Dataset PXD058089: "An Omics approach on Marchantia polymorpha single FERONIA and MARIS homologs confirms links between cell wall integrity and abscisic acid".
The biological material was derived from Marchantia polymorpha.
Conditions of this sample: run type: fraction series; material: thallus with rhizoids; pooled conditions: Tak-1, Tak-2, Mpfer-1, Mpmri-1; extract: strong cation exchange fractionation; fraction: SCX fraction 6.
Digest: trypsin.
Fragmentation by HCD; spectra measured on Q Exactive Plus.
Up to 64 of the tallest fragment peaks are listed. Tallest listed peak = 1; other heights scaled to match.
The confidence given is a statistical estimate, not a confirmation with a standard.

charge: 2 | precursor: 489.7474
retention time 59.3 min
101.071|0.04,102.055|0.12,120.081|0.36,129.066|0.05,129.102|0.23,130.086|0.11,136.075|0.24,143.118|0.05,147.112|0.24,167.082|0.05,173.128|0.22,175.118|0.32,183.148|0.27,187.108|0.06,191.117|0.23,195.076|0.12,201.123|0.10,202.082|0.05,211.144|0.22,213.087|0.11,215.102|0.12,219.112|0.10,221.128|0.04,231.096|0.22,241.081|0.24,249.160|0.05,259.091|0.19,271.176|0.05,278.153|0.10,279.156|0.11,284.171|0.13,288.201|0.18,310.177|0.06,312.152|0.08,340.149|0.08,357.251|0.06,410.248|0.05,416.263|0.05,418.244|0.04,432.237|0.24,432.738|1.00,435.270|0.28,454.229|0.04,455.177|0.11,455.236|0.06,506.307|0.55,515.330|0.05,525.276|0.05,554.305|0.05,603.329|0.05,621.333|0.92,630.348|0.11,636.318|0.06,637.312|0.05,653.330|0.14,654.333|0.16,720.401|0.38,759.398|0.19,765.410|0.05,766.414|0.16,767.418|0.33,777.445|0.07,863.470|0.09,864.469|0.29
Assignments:
- 175.118: y1 +R
- 288.201: y2 +I
- 435.270: y3 +F
- 506.307: y4 +A
- 621.333: y5 +D
- 720.401: y6 +V
- 259.091: b2 +EE
- 271.176: y2-NH3
- 418.244: y3-NH3
- 241.081: b2-H2O
- 340.149: b3-H2O
- 455.177: b4-H2O
- 102.055: a1
- 231.096: a2
- 120.081: imm. F
Best candidate: EEVDAFIR
Match probability: 99%
Alternatives: none close
Modified residues: none | Theoretical neutral mass: 977.4818 Da | Precursor mass error: -1.6 ppm | Explained intensity: 38% | Bond coverage: 6 of 7 | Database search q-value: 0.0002 | Neutral mass: 977.480 Da | Stretches of unproven order: none